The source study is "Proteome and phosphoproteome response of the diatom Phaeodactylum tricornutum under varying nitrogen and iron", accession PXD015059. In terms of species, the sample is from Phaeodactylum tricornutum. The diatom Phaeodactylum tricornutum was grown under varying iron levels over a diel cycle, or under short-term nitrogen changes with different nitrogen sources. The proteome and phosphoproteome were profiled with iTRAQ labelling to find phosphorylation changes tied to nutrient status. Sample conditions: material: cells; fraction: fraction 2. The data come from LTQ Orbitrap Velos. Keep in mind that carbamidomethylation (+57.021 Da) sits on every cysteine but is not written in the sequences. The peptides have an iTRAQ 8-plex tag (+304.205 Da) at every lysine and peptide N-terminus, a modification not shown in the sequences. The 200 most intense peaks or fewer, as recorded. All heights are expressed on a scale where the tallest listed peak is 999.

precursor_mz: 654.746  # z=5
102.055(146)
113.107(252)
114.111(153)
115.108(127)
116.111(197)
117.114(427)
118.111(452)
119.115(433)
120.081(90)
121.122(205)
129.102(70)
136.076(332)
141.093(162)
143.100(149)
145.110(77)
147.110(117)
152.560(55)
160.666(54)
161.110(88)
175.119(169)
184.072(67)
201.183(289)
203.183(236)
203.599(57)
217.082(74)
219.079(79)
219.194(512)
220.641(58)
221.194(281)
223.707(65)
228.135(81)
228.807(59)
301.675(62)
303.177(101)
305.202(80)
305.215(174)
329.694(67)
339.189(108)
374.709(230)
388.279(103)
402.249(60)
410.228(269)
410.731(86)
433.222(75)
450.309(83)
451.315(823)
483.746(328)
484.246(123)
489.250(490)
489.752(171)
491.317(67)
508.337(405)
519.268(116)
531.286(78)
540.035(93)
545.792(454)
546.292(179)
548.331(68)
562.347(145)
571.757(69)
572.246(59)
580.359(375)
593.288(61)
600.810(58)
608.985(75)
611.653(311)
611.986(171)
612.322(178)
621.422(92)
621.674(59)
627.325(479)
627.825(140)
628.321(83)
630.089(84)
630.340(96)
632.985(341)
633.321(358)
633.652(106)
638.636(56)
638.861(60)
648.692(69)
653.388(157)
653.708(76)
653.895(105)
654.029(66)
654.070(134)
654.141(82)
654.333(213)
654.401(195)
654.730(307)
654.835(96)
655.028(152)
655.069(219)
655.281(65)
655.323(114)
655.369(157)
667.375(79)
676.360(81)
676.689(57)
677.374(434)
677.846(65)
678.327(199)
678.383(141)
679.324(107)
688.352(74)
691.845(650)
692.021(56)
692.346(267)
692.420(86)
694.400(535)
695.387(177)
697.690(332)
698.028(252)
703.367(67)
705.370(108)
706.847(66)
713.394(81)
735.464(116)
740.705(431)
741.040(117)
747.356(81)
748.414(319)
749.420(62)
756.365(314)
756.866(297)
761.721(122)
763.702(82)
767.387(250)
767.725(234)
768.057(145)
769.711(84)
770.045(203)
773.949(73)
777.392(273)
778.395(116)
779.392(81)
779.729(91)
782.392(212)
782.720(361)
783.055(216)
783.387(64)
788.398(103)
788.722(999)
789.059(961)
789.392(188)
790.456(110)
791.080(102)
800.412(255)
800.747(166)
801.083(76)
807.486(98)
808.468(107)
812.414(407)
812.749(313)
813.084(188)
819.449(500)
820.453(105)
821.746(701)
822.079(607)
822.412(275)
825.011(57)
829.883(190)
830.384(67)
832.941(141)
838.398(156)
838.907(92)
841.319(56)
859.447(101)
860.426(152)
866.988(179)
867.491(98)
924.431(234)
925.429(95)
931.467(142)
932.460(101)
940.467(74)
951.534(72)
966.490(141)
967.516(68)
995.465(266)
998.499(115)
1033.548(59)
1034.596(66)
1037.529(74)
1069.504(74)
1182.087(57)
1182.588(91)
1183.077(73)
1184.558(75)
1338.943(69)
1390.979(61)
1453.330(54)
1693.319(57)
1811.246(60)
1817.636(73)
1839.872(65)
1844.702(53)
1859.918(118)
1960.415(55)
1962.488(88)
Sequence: TREGNDLYEEM(+15.99)KESGVINEK 99%
Modified residues: oxidation on M11; Chemical formula: C118[13C]21H229N36[15N]3O48S; Matched intensity: 44%; Backbone bonds with an ion: 14 of 19; Observed mass: 3268.694 Da; Order not shown by the fragments: T1-D6
Explained peaks: 102.055: E immonium, 113.107: reporter, 114.111: reporter, 115.108: reporter, 116.111: reporter, 117.114: reporter, 118.111: reporter, 119.115: reporter, 121.122: reporter, 136.076: Y immonium, 217.082: ES internal, 228.135: IN internal, 305.215: intact tag, 339.189: y3-NH3++, 451.315: y1, 489.250: b6++, 489.752: b6++ isotope, 545.792: b7++, 546.292: b7++ isotope, 562.347: y2-H2O, 580.359: y2, 627.325: b8++, 627.825: b8++ isotope, 628.321: b8++ 2nd isotope, 677.374: y3-NH3, 678.383: y3-NH3 isotope, 691.845: b9++, 692.346: b9++ isotope, 694.400: y3, 697.690: b12+++, 698.028: b12+++ isotope, 740.705: b13+++, 741.040: b13+++ isotope, 747.356: b10-H2O++, 756.365: b10++, 756.866: b10++ isotope, 769.711: b14+++, 770.045: b14+++ isotope, 788.722: b15+++, 789.059: b15+++ isotope, 789.392: b15+++ 2nd isotope, 790.456: y4-NH3, 807.486: y4, 821.746: b16+++, 822.079: b16+++ isotope, 822.412: b16+++ 2nd isotope, 829.883: b11++, 830.384: b11++ isotope, 859.447: b17+++, 940.467: b19+++, 1037.529: b12-NH3++, 1182.588: b15++, 1183.077: b15++ isotope